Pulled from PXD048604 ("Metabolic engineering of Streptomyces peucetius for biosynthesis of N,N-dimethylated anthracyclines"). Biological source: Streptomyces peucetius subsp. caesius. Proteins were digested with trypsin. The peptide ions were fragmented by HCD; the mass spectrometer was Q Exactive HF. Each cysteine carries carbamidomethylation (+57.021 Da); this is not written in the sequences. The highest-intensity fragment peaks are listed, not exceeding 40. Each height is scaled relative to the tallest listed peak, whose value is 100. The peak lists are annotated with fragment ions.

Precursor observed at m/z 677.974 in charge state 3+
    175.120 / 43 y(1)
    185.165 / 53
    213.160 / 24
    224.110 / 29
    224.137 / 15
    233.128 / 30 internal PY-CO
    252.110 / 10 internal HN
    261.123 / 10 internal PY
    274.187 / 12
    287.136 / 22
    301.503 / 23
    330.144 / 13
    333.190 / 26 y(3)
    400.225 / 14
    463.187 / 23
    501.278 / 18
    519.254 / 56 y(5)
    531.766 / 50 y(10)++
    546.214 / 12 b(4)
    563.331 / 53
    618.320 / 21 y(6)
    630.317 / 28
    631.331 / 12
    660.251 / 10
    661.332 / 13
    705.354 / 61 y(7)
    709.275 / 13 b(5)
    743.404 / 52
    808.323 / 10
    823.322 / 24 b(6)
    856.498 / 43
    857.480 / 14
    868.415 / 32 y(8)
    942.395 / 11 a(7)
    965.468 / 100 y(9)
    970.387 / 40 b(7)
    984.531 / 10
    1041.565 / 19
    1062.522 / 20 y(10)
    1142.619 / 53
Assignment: YMHNYNFPPYSVGETGR
Match confidence: very high, 99%
Could also be: none in contention
Mods: none; Formula: C92H126N24O27S; Calculated monoisotopic mass: 2030.8945 Da; Protein match: Polyribonucleotide nucleotidyltransferase (pnp, A0ABY6IDH1); Residues: 400-416; Organism: Streptomyces peucetius; Precursor neutral mass: 2030.900 Da; Stretches of unproven order: Y1-N4, G13-E14, T15-G16
Looks chimeric with: LVTGQILETAGPR (2+, m/z 677.89): b(2) 213.160, y(5) 501.278, y(6) 630.317, y(7) 743.404, y(10) 1041.565, y(11) 1142.619